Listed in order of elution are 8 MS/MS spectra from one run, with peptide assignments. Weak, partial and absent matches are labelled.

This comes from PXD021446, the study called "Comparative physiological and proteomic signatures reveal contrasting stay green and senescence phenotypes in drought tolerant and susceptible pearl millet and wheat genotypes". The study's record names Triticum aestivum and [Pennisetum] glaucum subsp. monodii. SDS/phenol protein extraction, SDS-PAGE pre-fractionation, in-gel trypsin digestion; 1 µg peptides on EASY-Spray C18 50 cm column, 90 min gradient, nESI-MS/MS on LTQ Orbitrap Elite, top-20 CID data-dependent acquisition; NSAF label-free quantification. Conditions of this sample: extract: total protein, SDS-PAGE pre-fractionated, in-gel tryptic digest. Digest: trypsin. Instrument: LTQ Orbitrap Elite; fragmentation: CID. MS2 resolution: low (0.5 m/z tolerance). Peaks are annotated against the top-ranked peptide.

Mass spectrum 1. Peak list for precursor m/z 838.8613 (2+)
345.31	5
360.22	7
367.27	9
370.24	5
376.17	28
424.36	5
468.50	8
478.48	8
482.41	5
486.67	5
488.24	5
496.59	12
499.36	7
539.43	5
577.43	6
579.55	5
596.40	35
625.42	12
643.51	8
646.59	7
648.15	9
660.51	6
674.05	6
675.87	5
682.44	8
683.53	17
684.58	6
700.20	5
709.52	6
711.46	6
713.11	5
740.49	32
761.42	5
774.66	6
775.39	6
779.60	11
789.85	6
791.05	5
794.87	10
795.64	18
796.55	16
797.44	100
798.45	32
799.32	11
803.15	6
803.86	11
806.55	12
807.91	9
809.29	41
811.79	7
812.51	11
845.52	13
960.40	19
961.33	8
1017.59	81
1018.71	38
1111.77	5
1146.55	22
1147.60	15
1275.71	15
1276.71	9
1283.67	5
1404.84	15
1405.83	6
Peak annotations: y9 (797.44) | y11 (1017.59) | y11 M+1 (1018.71) | y6 (596.40) | y9 M+1 (798.45) | y8 (740.49) | y4 (376.17) | y12 (1146.55) | y10 (960.40) | y7 (683.53) | y13 (1275.71) | y12 M+1 (1147.60) | y14 (1404.84) | y9-H2O (779.60) | y13 M+1 (1276.71) | y10 M+1 (961.33) | b5-NH3 (643.51) | y7 M+1 (684.58) | y14 M+1 (1405.83) | b5 (660.51) | b12-H2O (1283.67) | y5 (539.43)
Candidate: [+43.0058]-KTEEEGYGGSGYGSGR (0.50); alternatively K[+43.0058]TEEEGYGGSGYGSGR (0.35)
Same sequence; the site is what is uncertain.

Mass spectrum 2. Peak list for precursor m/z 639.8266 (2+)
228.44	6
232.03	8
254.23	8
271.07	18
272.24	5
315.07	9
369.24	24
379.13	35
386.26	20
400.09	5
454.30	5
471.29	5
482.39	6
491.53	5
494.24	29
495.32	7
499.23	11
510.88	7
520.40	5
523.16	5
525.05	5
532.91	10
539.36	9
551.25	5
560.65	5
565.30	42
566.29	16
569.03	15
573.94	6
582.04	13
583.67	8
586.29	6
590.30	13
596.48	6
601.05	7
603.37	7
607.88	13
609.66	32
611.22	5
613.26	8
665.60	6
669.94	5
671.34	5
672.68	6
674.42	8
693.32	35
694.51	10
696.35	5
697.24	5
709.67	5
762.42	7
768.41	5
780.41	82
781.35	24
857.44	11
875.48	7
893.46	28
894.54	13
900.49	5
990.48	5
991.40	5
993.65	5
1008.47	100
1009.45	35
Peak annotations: y9 (1008.47) | y7 (780.41) | y5 (565.30) | y6 (693.32) | y9 M+1 (1009.45) | y3 (379.13) | y4 (494.24) | y8 (893.46) | y7 M+1 (781.35) | b3-NH3 (369.24) | b3 (386.26) | b2 (271.07) | y5 M+1 (566.29) | y10^2 (590.30) | y8 M+1 (894.54) | b4 (499.23) | y6 M+1 (694.51) | b2-NH3 (254.23) | y2 (232.03) | y4 M+1 (495.32) | y7-H2O (762.42) | y8-H2O (875.48) | b4-NH3 (482.39) | b5 (586.29) | y9-NH3 (991.40) | a4 (471.29) | b6-H2O (696.35) | y9-H2O (990.48) | b7-NH3 (768.41) | b8 (900.49)
Candidate: VK[+43.0058]DLSQADFGR (0.90)
Mass error: +1.7 ppm

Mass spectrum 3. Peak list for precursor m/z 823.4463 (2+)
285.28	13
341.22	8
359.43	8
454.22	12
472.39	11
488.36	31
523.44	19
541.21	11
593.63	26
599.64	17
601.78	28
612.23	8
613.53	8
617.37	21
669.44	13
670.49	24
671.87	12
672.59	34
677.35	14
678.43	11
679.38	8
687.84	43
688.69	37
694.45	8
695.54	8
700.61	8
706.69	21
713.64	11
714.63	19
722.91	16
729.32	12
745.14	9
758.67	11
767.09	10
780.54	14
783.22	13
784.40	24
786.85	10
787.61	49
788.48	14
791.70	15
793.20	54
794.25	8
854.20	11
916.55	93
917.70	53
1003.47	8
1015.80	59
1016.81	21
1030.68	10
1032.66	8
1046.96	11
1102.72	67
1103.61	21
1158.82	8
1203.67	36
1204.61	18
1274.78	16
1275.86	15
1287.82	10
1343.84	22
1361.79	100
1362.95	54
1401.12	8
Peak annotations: y13 (1361.79) | y8 (916.55) | y10 (1102.72) | y9 (1015.80) | y13 M+1 (1362.95) | y8 M+1 (917.70) | y7 (787.61) | y11 (1203.67) | y6 (672.59) | y4 (488.36) | y13-H2O (1343.84) | y10 M+1 (1103.61) | y9 M+1 (1016.81) | y11 M+1 (1204.61) | y12 (1274.78) | y12 M+1 (1275.86) | y7 M+1 (788.48) | b2 (285.28) | b7-NH3 (713.64) | b12 (1287.82) | y14^2 (767.09) | y3 (359.43) | y3-H2O (341.22) | b11 (1158.82) | b13 (1401.12) | b6-H2O (613.53)
Candidate: LK[+43.0058]SATSVEDALEIAR (0.80); alternatively [+43.0058]-LKSATSVEDALEIAR (0.10)
Same sequence; the site is what is uncertain.

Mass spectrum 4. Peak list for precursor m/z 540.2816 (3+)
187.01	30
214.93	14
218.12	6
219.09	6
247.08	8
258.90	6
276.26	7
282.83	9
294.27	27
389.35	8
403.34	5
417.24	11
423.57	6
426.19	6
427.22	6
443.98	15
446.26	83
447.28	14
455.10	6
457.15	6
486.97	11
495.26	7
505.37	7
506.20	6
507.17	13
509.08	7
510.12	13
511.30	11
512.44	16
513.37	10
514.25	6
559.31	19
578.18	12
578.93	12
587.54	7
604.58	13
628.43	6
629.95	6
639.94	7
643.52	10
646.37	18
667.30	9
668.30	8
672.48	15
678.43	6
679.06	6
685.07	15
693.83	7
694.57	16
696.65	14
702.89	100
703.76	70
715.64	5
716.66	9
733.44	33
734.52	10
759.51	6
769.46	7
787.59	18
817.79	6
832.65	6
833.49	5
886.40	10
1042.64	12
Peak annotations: y14^2 (702.89) | y4 (446.26) | y7 (733.44) | a2 (187.01) | b6^2 (294.27) | y5 (559.31) | y6 (646.37) | b9^2 (443.98) | y4 M+1 (447.28) | y8^2 (417.24) | y7 M+1 (734.52) | b9 (886.40) | y13^2 (667.30) | y3 (389.35) | y14-H2O^2 (693.83) | y2 (218.12) | y6-H2O (628.43)
Candidate: DVADADSLVSSLGK[+43.0058]AK (0.90)
Mass error: +1.2 ppm

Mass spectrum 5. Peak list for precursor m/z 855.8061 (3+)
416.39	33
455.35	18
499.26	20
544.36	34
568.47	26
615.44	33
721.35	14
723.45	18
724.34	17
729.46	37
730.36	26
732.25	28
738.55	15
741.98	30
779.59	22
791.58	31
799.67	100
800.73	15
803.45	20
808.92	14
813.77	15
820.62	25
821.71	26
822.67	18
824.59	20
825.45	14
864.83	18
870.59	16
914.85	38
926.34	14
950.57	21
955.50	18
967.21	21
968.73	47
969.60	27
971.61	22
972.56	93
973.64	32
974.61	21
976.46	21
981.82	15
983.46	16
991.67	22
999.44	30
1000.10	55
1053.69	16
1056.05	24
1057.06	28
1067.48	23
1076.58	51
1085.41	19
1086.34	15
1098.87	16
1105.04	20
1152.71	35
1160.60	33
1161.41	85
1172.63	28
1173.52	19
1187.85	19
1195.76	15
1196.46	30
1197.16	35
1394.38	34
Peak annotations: y15^2 (799.67) | y9 (972.56) | b9 (968.73) | y17^2 (914.85) | y7 (729.46) | b11 (1152.71) | y5 (544.36) | y4 (416.39) | y6 (615.44) | b22^2 (1160.60) | y9 M+1 (973.64) | b23^2 (1196.46) | y19^2 (999.44) | y11 (1172.63) | b9 M+1 (969.60) | b5 (568.47) | y20^2 (1056.05) | b9-H2O (950.57) | b18-H2O^2 (967.21) | y11 M+1 (1173.52) | y9-NH3 (955.50) | b4 (455.35) | b7 (738.55)
Candidate: AVLK[+43.0058]IGLTEPSQLSIDQNAQGLAR (0.60); alternatively [+43.0058]-AVLKIGLTEPSQLSIDQNAQGLAR (0.25)
Same sequence; the site is what is uncertain.

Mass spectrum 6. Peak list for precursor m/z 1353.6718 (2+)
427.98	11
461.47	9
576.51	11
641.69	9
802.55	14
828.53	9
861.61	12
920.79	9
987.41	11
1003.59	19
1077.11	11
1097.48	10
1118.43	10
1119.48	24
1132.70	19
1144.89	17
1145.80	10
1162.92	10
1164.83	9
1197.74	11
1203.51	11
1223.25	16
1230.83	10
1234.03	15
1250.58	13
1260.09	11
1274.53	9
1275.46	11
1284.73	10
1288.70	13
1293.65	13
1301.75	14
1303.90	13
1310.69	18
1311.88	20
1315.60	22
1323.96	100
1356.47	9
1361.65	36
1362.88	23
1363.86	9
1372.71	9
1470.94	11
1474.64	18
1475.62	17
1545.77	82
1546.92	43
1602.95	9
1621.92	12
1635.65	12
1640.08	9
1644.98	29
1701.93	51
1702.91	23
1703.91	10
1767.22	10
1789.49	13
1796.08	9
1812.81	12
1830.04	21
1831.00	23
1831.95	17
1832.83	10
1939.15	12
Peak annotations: y14 (1545.77) | y16 (1701.93) | y14 M+1 (1546.92) | y12 (1361.65) | y15 (1644.98) | y16 M+1 (1702.91) | y17 M+1 (1831.00) | y17 (1830.04) | y9 (1003.59) | y10 (1132.70) | y13 (1474.64) | y13 M+1 (1475.62) | y7 (802.55) | b9-H2O (987.41) | y5 (576.51) | y4 (461.47)
Candidate: [+43.0058]-DAGLDFSKQGVAITQENSLLDNTAR (0.60); alternatively DAGLDFSK[+43.0058]QGVAITQENSLLDNTAR (0.25)
Same sequence; the site is what is uncertain.

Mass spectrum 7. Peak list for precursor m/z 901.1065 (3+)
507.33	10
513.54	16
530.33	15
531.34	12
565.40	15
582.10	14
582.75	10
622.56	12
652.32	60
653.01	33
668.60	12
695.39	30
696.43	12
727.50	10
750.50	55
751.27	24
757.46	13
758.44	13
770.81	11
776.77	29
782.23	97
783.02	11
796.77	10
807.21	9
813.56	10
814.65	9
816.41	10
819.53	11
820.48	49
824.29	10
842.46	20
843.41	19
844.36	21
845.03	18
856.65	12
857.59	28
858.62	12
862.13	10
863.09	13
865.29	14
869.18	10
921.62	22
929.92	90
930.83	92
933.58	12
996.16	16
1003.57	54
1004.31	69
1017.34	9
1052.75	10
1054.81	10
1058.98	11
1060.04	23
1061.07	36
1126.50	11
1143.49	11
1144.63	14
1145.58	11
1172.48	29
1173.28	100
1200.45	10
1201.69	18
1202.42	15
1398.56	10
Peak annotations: y21^3 (782.23) | y17^2 (929.92) | y11^2 (652.32) | y13^2 (750.50) | y18^2 (1003.57) | y22^3 (820.48) | y21^2 or b21^2 (1172.48) | y19^2 (1060.04) | y15^2 (844.36) | y9^2 (530.33) | b11 (1202.42) | y7 (865.29) | y14^2 (816.41) | b13 (1398.56)
Candidate: [+43.0058]-AENPQLFGNGMPVPFHGEMFVLAR (0.35)

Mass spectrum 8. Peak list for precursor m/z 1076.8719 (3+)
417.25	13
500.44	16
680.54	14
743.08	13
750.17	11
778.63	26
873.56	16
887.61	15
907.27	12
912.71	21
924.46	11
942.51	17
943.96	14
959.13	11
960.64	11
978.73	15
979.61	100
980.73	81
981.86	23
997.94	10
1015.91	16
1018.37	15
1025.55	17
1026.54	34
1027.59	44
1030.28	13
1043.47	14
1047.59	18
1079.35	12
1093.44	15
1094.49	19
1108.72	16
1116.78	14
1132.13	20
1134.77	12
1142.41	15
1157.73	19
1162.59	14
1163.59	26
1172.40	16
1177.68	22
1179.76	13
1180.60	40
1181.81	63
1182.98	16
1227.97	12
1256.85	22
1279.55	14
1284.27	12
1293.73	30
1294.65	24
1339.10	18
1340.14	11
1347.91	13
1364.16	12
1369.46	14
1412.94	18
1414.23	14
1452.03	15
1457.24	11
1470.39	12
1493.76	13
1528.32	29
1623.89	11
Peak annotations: y9 (979.61) | y11 (1180.60) | y19^2 (1026.54) | y12 (1293.73) | y11-NH3 (1163.59) | y12 M+1 (1294.65) | b10 (1177.68) | y10 (1093.44) | y21^2 or y11-H2O (1162.59) | y6 (680.54) | b20-H2O^2 (1116.78)
Candidate: SEFEGLLEK[+43.0058]TPTEVNAFLSNPTTYISAAR (0.35)